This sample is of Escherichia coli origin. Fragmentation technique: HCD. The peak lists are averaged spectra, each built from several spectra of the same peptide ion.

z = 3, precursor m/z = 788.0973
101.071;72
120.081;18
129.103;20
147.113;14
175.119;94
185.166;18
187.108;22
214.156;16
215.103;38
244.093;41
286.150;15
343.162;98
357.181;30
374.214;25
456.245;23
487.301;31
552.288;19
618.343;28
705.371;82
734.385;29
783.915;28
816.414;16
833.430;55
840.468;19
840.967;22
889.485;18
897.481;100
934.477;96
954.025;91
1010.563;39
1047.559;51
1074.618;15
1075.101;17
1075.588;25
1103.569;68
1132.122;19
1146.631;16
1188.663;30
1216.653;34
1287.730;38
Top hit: VDQLINLVGELVITQSMLAQR + a sodium ion in place of a proton (+21.982 Da) (site open) - 99%
Identified fragments:
- y1, 175.119
- y3, 374.214
- y4, 487.301
- y5, 618.343
- y6, 705.371
- y7, 833.430
- y8, 934.477
- y9, 1047.559
- y10, 1146.631
- y13^2, 734.385
- y14^2, 783.915
- y15^2, 840.468
- y16^2, 897.481
- y17^2, 954.025
- y18^2, 1010.563
- b2, 215.103
- b3, 343.162
- b4, 456.245
- b10, 1103.569
- b11, 1216.653
- y2-17, 286.150
- a2, 187.108
- a10, 1075.588
- a11, 1188.663
- internal DQ, 244.093
- internal DQL, 357.181
- imm(Q), 101.071
- y15^2 M+1, 840.967